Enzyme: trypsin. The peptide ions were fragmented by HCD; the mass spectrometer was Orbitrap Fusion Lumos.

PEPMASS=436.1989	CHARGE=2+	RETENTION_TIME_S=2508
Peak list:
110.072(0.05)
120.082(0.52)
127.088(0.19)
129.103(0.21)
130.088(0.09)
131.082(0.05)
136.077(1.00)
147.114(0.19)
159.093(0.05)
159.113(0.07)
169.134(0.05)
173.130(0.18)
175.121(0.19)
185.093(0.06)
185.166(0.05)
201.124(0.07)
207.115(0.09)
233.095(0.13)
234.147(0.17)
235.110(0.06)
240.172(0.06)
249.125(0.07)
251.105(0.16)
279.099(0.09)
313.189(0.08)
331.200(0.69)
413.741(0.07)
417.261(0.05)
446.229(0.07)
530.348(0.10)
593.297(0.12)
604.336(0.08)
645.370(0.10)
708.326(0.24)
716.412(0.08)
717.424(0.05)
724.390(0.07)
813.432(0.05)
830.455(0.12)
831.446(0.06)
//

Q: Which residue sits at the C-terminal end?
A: Lysine [K].

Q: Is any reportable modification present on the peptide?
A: No, nothing to report.

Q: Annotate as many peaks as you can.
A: 147.114 y1 +K, 234.147 y2 +S, 331.200 y3 +P, 446.229 y4 +D, 593.297 y5 +F, 708.326 y6 +D, 279.099 b2 +YD, 129.103 y1-H2O, 130.088 y1-NH3, 313.189 y3-H2O, 251.105 a2, 185.093 int PS, 120.082 imm. F, 136.077 imm. Y

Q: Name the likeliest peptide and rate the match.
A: YDFDPSK (0.99)